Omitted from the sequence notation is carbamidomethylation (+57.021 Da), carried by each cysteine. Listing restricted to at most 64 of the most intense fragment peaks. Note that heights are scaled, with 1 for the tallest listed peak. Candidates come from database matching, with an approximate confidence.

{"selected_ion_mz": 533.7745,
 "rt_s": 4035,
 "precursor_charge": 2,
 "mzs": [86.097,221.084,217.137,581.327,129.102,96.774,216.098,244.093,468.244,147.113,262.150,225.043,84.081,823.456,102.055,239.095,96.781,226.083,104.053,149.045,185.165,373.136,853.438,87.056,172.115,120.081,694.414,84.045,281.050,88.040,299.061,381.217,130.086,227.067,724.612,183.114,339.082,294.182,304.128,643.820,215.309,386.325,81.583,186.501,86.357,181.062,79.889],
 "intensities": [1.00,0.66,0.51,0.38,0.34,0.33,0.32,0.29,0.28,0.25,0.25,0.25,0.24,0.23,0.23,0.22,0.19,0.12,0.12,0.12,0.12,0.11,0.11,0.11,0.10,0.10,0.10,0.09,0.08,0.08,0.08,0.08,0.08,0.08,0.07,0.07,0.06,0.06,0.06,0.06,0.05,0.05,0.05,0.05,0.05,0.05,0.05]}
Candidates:
* NEEILSSFK (0.99)
Molecular formula: C47H75N11O17
Error: +0.2 ppm
Intensity explained: 53%
Cleavages seen: 7 of 8
Species: Bacillus subtilis
Neutral mass: 1065.534 Da
Residues whose order the peaks leave open: N1-E2
Assigned peaks:
84.045,E-H2O immonium
84.081,K-NH3 immonium
86.097,L/I immonium
87.056,a1
102.055,E immonium
120.081,F immonium
129.102,y1-H2O
130.086,y1-NH3
147.113,y1
216.098,a2
226.083,b2-H2O
227.067,b2-NH3
244.093,b2
294.182,y2
373.136,b3
381.217,y3
468.244,y4
581.327,y5
694.414,y6
823.456,y7

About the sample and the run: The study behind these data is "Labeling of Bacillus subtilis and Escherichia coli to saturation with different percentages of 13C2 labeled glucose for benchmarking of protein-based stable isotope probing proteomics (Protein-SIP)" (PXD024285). The study's record names Escherichia coli and Bacillus subtilis subsp. subtilis 6051-HGW. Conditions of this sample: strain: ATCC 6051; material: cells; medium: Bacillus minimal medium with glucose; treatment: glucose-2-13C labeling; dose: 0% 13C2 glucose (natural abundance). Peptides were generated by digestion with trypsin. The instrument in this experiment was Q Exactive Plus; ions were fragmented by HCD.